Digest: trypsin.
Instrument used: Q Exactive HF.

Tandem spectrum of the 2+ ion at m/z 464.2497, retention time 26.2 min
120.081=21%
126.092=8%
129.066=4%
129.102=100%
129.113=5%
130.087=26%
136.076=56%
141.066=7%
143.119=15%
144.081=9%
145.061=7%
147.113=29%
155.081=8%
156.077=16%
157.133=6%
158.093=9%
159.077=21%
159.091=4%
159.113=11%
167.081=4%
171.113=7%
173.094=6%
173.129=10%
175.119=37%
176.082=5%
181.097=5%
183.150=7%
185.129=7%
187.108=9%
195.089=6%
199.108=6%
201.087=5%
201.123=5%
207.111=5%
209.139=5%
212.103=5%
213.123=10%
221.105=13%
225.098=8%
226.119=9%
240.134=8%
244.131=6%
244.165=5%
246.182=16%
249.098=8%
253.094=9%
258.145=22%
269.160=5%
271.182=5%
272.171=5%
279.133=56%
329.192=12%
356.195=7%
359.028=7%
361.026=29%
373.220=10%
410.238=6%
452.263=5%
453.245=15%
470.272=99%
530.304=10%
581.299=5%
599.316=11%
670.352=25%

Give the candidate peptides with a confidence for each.
1. SGLAEPPTR (prob. 0.99)

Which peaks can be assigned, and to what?
  129.113 immonium R
  145.061 b2
  158.093 y1-NH3
  175.119 y1
  240.134 b3-H2O
  258.145 b3
  356.195 y3-NH3
  373.220 y3
  452.263 y4-H2O
  453.245 y4-NH3
  470.272 y4
  581.299 y5-H2O
  599.316 y5
  670.352 y6

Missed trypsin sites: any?
Missed sites: 0.

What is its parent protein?
Eukaryotic translation initiation factor 3 subunit A (tif32, Q4WJQ1, Aspergillus fumigatus), residues 906 to 914; it is shared, with other genes numbering 1.

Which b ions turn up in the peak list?
b2 and b3.